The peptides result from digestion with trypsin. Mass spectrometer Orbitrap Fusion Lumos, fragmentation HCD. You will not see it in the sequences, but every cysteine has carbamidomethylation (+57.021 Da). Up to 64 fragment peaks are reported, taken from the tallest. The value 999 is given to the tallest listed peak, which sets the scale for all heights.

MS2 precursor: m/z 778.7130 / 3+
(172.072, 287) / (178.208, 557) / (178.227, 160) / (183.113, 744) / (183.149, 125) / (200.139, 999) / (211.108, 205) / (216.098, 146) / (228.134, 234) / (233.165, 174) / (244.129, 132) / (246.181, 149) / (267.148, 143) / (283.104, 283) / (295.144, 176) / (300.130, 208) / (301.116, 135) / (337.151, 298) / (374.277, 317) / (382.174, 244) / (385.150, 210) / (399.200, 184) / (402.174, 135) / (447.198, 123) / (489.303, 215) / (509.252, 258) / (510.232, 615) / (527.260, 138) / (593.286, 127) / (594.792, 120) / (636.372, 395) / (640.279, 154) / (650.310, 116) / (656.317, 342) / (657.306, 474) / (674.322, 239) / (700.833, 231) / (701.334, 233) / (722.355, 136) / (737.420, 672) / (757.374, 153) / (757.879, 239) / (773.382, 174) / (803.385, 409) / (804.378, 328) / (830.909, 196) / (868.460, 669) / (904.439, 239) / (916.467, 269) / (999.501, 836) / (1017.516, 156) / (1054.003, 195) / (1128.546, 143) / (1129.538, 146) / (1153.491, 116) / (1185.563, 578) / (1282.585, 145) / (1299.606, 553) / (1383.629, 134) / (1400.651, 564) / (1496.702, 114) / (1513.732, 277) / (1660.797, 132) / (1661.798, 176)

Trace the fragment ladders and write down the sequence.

Precursor record: m/z 778.7130 | charge 3+ | neutral mass 2333.117 Da.

Here is the y series, read from the C-terminus and starting from water plus a proton (19.018):
y2 246.181: +227.163 = possibly K + V
y3 374.277: +128.096 = K
y4 489.303: +115.026 = D
y5 636.372: +147.069 = F
y6 737.420: +101.048 = T
y7 868.460: +131.040 = M
y8 999.501: +131.041 = M
y9 1128.546: +129.045 = E
y10 1185.563: +57.017 = G
y11 1299.606: +114.043 = N
y12 1400.651: +101.045 = T
y13 1513.732: +113.081 = L/I
y14 1660.797: +147.065 = F
Gap from the last y ion to MH+: 673.33 = unidentified residues

b series, read from the N-terminus, starting from a proton (1.007):
b2 228.134: +227.127 = possibly A + R, or L/I + N, or Q + V
b4 399.200: +171.066 = possibly G + N
b5 527.260: +128.060 = Q
b6 674.322: +147.062 = F

Putting the steps together: (227.127 Da)(171.066 Da)QFFLTNGEMMTFDK(227.163 Da). This is not a full sequence. Any L could be I.

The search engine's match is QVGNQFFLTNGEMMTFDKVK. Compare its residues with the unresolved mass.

227.127 Da is QV, whose residues add up to 227.127.
171.066 Da is GN, whose residues add up to 171.064.
227.163 Da is VK, whose residues add up to 227.163.
Its calculated mass is 2333.118 Da, and the precursor gives 2333.117.

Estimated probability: 0.99
Annotated peaks:
246.181  y2
374.277  y3
489.303  y4
636.372  y5
737.420  y6
868.460  y7
999.501  y8
1128.546  y9
1185.563  y10
593.286  y10^2
1299.606  y11
650.310  y11^2
1400.651  y12
700.833  y12^2
1513.732  y13
757.374  y13^2
1660.797  y14
830.909  y14^2
904.439  y15^2
1054.003  y18^2
228.134  b2
399.200  b4
527.260  b5
674.322  b6
1282.585  y11-NH3
1383.629  y12-NH3
1496.702  y13-NH3
211.108  b2-NH3
267.148  b3-H2O
382.174  b4-NH3
509.252  b5-H2O
510.232  b5-NH3
656.317  b6-H2O
657.306  b6-NH3
803.385  b7-H2O
916.467  b8-H2O
1017.516  b9-H2O
200.139  a2
172.072  int. GN
216.098  int. TN
244.129  int. DK
283.104  int. NGE-H2O
295.144  int. FF
300.130  int. GNQ
301.116  int. NGE
447.198  int. GNQF
701.334  y12^2 isotope
757.879  y13^2 isotope
1661.798  y14 isotope